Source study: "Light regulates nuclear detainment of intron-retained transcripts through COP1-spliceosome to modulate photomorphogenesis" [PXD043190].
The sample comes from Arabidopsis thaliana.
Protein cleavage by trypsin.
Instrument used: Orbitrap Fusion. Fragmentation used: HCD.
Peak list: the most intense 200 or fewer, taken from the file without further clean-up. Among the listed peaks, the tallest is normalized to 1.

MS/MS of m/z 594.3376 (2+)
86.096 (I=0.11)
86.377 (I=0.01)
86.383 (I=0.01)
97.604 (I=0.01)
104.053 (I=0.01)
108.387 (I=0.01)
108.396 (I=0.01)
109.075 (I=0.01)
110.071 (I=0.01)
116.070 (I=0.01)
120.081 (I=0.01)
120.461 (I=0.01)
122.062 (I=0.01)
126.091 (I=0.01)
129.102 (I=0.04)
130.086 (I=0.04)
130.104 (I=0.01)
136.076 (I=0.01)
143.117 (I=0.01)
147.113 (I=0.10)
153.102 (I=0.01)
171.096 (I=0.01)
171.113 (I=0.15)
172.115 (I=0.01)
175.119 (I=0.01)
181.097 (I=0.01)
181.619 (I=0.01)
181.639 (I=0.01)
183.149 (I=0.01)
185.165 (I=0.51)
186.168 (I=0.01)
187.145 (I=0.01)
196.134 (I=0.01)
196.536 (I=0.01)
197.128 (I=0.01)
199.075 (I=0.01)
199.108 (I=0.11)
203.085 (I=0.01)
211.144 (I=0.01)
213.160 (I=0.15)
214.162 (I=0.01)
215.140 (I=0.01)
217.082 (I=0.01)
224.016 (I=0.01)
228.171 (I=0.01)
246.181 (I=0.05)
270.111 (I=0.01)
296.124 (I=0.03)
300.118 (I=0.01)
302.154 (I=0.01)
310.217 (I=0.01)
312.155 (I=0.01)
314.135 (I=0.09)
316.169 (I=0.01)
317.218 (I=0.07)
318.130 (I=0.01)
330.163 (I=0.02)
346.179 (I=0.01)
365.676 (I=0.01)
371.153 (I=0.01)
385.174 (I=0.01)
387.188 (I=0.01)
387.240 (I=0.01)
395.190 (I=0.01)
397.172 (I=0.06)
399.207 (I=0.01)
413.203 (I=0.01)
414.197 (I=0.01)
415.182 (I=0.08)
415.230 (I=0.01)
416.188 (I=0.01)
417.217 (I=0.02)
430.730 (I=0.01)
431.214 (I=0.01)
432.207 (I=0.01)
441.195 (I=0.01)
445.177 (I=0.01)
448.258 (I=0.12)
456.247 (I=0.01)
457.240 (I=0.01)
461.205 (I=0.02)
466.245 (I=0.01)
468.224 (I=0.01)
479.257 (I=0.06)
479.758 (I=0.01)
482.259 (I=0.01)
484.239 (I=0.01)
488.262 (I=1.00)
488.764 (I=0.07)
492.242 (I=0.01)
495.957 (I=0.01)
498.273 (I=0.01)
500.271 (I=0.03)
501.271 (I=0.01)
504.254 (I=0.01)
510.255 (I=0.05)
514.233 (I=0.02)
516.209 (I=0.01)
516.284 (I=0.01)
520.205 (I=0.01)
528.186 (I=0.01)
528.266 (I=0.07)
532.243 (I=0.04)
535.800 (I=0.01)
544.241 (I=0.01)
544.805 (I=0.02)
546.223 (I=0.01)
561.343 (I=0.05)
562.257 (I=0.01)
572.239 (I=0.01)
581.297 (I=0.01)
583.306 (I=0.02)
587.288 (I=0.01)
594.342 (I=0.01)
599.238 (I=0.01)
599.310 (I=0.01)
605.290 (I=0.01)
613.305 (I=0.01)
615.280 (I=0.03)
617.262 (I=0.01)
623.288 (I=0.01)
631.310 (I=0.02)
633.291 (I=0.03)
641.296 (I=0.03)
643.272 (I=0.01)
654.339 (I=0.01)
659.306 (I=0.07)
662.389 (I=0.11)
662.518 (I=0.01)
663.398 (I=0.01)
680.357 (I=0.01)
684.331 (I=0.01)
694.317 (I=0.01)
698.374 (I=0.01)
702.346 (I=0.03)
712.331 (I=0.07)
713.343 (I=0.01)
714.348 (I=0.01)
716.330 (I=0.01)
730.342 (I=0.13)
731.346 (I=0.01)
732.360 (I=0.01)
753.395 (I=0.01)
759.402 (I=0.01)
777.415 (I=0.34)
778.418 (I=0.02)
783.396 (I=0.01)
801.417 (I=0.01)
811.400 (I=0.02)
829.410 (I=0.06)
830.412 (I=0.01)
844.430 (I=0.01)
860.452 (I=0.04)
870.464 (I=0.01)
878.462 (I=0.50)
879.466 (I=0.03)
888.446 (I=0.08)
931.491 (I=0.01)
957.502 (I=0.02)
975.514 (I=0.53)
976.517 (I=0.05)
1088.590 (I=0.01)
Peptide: VLPTDTIMAVK - almost certain
Molecular formula: C53H94N12O16S
Calculated monoisotopic mass: 1186.6631 Da
Error: -2.1 ppm
Explained intensity: 80%
Bonds covered: 10 of 10
Measured neutral mass: 1186.661 Da
Residues whose order the peaks leave open: none
Interpreted peaks: 147.11 y(1)+; 246.18 y(2)+; 317.22 y(3)+; 448.26 y(4)+; 561.34 y(5)+; 662.39 y(6)+; 777.42 y(7)+; 878.46 y(8)+; 975.51 y(9)+; 488.26 y(9)++; 544.81 y(10)++; 213.16 b(2)+; 129.10 y(1)-H2O+; 130.09 y(1)-NH3+; 228.17 y(2)-H2O+; 759.40 y(7)-H2O+; 860.45 y(8)-H2O+; 430.73 y(8)-H2O++; 957.50 y(9)-H2O+; 479.26 y(9)-H2O++; 535.80 y(10)-H2O++; 185.17 a(2)+; 594.34 prec++; 143.12 AV-CO internal; 171.11 AV internal; 181.10 PT-H2O internal; 183.15 LP-CO internal; 187.15 TI-CO internal; 197.13 TI-H2O internal; 199.11 PT internal; 203.09 MA internal; 211.14 LP internal; 215.14 TI internal; 217.08 TD internal; 296.12 PTD-H2O internal; 300.12 TDT-H2O internal; 302.15 MAV internal; 314.14 PTD internal; 316.17 IMA internal; 318.13 TDT internal; 346.18 TIM internal; 415.18 PTDT internal; 417.22 TIMA internal; 431.21 TDTI internal; 461.21 DTIM internal; 528.27 PTDTI internal; 659.31 PTDTIM internal; 86.10 immonium L/I; 104.05 immonium M; 130.10 y(1)-H2O+ isotope; 172.12 AV internal isotope; 186.17 a(2)+ isotope; 214.16 b(2)+ isotope; 416.19 PTDT internal isotope; 479.76 y(9)-H2O++ isotope; 488.76 y(9)++ isotope; 663.40 y(6)+ isotope; 778.42 y(7)+ isotope; 879.47 y(8)+ isotope; 976.52 y(9)+ isotope